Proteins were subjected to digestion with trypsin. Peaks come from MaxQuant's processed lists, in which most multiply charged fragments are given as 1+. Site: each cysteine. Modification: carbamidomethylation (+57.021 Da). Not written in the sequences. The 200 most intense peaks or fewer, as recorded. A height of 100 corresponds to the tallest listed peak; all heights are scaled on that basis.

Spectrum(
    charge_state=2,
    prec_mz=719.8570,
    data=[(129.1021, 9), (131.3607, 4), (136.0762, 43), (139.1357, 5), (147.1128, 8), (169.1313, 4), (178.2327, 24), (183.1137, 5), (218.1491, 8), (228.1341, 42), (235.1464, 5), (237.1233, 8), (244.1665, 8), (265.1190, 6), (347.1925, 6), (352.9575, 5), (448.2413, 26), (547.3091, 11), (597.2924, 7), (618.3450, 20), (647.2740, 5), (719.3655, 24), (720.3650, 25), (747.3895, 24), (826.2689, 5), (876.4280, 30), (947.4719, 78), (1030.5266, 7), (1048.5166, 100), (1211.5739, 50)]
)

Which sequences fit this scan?
AGVYTAEEAVTEAK
Conf.: 99%
Alternative assignments: nothing close

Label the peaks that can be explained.
m/z 129.1021: y1-18
m/z 136.0762: Imm-Y
m/z 147.1128: y1
m/z 218.1491: y2
m/z 228.1341: b3
m/z 237.1233: int(YT-28)
m/z 265.1190: int(YT)
m/z 347.1925: y3
m/z 448.2413: y4
m/z 547.3091: y5
m/z 597.2924: y11-18^2
m/z 618.3450: y6
m/z 747.3895: y7
m/z 876.4280: y8
m/z 947.4719: y9
m/z 1048.5166: y10
m/z 1211.5739: y11

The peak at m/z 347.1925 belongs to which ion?
The peak at m/z 347.1925 is the ion y3, which here means the last 3 residues (EAK), charge 1+.